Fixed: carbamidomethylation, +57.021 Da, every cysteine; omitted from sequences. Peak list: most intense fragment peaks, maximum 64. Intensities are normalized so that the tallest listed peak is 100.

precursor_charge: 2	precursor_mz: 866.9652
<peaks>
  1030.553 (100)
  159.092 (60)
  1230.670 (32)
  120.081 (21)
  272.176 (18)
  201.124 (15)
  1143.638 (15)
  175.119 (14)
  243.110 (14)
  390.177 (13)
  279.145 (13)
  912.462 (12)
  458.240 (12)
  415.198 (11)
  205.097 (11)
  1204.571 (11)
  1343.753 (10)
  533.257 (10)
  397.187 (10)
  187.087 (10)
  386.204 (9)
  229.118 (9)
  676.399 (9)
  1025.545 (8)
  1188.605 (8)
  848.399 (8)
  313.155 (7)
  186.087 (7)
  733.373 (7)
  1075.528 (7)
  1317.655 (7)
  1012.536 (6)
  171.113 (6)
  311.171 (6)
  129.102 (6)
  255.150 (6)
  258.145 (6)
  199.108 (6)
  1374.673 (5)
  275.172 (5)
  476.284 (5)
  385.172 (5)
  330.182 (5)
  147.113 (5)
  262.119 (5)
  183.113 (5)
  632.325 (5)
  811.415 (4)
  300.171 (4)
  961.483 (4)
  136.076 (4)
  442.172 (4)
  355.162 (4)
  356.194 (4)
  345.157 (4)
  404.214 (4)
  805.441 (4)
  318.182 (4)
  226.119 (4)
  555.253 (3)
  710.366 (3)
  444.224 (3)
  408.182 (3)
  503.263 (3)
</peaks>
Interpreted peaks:
175.119,y1 +R
476.284,y4 +STL
676.399,y6 +SI
805.441,y7 +E
1030.553,y9 +PQ
1143.638,y10 +L
1230.670,y11 +S
1343.753,y12 +L
205.097,b2 +FG
262.119,b3 +G
390.177,b4 +Q
503.263,b5 +L
1012.536,y9-H2O
187.087,b2-H2O
183.113,LS-H2O internal
186.087,GQ internal
201.124,LS internal
226.119,PQ internal
243.110,GGQ internal
355.162,PQE internal
356.194,GGQL internal
386.204,GQLS internal
120.081,immonium F
Call: FGGQLSLPQESISTLR
Probability correct: 99%
Lower-ranked matches: none in contention
Mods: none | Elemental formula: C76H125N21O25 | Bonds covered: 10 of 15

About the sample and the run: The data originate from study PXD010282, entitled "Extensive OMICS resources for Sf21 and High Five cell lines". Species in the dataset: Spodoptera frugiperda and Trichoplusia ni. Conditions of this sample: strain: Sf21; material: cells; extract: tryptic peptides, high pH reversed-phase prefractionated; method: MaxQuant Andromeda peak list, HCD FTMS. Proteolysis was carried out with trypsin. The peak lists were processed by MaxQuant, which moves fragments of known charge to their 1+ m/z.